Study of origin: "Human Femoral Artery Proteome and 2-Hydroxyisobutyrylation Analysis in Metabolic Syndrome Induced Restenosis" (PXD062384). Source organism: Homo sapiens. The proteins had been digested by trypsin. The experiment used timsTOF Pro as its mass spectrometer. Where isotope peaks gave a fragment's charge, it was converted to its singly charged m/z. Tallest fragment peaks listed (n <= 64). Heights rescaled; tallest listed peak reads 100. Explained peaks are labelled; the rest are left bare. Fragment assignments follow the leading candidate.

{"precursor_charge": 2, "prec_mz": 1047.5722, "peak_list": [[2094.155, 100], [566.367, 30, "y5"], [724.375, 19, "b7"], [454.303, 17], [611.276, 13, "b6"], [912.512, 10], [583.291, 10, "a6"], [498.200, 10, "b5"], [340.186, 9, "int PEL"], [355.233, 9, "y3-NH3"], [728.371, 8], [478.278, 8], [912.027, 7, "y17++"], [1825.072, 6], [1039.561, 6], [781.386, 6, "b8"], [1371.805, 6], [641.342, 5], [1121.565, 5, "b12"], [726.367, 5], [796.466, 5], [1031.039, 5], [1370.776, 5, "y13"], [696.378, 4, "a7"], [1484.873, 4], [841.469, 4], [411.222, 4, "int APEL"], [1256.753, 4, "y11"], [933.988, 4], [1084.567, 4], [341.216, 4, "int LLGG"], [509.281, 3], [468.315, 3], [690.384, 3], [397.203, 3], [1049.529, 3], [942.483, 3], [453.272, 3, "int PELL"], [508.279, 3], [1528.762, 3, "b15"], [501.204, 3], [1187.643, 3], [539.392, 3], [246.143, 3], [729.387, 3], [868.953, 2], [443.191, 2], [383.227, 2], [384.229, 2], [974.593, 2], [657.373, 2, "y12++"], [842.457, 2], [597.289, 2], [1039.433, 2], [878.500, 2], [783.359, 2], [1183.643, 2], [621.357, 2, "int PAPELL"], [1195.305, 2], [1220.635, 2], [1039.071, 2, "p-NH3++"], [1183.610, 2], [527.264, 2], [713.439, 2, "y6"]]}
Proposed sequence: CPAPELLGGPSVFLFPPKPK
Est. probability: 0.85
Next best: another sequence or form [0.15]
Modifications: none | Chemical formula: C101H156N22O24S | Calculated mass: 2093.1384 Da | Mass error: -4.1 ppm | Share of listed intensity explained: 37% | Bonds covered: 9 of 19 | Residues whose order the peaks leave open: C1-A3, P4-E5, P10-V12, F13-L14, P16-K20